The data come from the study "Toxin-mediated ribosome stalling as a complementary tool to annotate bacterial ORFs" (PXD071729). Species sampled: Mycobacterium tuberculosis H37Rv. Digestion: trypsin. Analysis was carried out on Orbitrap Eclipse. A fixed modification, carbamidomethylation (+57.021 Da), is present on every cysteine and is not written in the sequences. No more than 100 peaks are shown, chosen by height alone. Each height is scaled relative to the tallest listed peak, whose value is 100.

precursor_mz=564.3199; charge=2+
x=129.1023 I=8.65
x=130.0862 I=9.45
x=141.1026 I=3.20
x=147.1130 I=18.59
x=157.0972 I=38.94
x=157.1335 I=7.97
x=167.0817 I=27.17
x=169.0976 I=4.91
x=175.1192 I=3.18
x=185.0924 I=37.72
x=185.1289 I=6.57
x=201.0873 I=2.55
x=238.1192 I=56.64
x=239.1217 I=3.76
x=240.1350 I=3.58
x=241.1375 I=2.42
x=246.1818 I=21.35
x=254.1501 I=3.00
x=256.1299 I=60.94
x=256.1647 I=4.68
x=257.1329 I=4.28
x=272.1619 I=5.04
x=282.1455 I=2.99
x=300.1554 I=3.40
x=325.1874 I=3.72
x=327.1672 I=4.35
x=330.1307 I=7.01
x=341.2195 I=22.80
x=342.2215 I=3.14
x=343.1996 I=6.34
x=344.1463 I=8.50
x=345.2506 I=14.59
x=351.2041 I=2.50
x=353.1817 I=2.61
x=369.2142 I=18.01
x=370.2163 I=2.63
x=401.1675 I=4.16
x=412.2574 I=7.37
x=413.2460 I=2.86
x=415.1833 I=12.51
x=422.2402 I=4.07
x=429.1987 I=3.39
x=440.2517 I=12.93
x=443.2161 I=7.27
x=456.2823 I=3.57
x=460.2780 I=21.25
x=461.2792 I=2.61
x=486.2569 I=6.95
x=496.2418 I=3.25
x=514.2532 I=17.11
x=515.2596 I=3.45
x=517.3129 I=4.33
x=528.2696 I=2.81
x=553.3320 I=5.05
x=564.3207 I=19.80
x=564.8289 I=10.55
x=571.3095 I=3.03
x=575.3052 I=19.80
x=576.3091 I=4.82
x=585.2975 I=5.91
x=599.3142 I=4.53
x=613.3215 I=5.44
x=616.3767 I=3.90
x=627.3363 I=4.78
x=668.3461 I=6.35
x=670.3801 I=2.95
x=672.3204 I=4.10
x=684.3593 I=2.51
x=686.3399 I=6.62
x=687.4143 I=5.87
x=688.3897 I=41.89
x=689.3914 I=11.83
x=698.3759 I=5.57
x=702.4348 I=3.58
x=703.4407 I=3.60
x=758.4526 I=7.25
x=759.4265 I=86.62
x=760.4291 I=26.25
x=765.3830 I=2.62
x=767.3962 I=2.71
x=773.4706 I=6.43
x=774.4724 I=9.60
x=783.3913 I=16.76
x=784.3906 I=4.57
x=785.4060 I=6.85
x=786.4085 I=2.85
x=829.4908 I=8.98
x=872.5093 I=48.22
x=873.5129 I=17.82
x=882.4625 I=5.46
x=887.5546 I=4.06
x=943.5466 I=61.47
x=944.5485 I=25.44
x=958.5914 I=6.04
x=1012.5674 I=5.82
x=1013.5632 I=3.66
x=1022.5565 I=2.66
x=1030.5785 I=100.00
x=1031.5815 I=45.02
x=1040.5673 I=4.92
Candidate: PSALALDDVVK
Estimated confidence: firm
Monoisotopic mass: 1126.6234 Da | Backbone bonds with an ion: 10 of 10 | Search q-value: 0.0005 | Protein match: Transcription termination/antitermination protein NusG (nusG, P9WIU9) | Measured neutral mass: 1126.625 Da | Order not fixed by the main ion series: none
Marked peaks:
  1030.5785 y10
  759.4265 y7
  943.5466 y9
  256.1299 b3
  238.1192 b3-H2O
  872.5093 y8
  1031.5815 y10 iso1
  688.3897 y6
  157.0972 a2
  185.0924 b2
  167.0817 b2-H2O
  760.4291 y7 iso1
  944.5485 y9 iso1
  341.2195 a4
  246.1818 y2
  460.2780 y4
  564.3207 prec++
  575.3052 y5
  147.1130 y1
  369.2142 b4
  873.5129 y8 iso1
  783.3913 b8
  345.2506 y3
  440.2517 b5
  415.1833 internal-ALDD
  689.3914 y6 iso1
  130.0862 y1-NH3
  129.1023 y1-H2O
  344.1463 internal-LDD
  157.1335 internal-AL-CO
  412.2574 a5
  443.2161 internal-LDDV
  330.1307 internal-DDV
  185.1289 internal-AL
  343.1996 internal-SALA
  1012.5674 y10-H2O
  882.4625 b9
  553.3320 b6
  272.1619 internal-SAL
  576.3091 y5 iso1
  256.1647 internal-ALA
  784.3906 b8 iso1
  257.1329 b3 iso1
  422.2402 b5-H2O
  239.1217 b3-H2O iso1
  1013.5632 y10-H2O iso1
  300.1554 internal-ALD
  429.1987 internal-DDVV
  342.2215 a4 iso1
  254.1501 internal-SAL-H2O
  670.3801 y6-H2O
  370.2163 b4 iso1
  765.3830 b8-H2O
  461.2792 y4 iso1
  351.2041 b4-H2O